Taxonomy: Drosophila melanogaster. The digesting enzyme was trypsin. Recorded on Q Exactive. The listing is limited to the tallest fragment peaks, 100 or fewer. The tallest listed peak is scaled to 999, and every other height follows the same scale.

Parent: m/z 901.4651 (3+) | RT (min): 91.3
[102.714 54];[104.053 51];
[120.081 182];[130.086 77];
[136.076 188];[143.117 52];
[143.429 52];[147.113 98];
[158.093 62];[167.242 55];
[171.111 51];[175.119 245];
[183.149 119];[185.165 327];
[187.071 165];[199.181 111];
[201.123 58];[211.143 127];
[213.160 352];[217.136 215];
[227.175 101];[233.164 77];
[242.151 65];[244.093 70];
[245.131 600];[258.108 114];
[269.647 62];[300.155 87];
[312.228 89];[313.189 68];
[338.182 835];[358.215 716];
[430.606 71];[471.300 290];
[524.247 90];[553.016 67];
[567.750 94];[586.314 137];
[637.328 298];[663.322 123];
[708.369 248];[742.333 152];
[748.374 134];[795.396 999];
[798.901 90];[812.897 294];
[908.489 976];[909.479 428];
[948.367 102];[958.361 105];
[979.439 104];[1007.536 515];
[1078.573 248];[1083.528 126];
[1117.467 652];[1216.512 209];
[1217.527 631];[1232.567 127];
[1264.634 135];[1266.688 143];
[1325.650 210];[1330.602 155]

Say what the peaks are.
m/z 175.119: y1 +R
m/z 338.182: y2 +Y
m/z 524.247: y4 +AD
m/z 637.328: y5 +L
m/z 708.369: y6 +A
m/z 795.396: y7 +S
m/z 908.489: y8 +L
m/z 1007.536: y9 +V
m/z 1078.573: y10 +A
m/z 1264.634: y12 +GE
m/z 213.160: b2 +IV
m/z 312.228: b3 +V
m/z 1083.528: b9
m/z 1325.650: b12 +QGG
m/z 663.322: b12²⁺
m/z 748.374: b14²⁺ +LG
m/z 812.897: b15²⁺ +E
m/z 158.093: y1-NH3
m/z 185.165: a2
m/z 143.117: int GL-CO
m/z 171.111: int GL
m/z 187.071: int GE
m/z 201.123: int LS
m/z 258.108: int GEA
m/z 300.155: int LGE
m/z 136.076: imm(Y)

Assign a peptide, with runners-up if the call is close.
IVVVEDHYQQGGLGEAVLSALADYR (confidence 99%)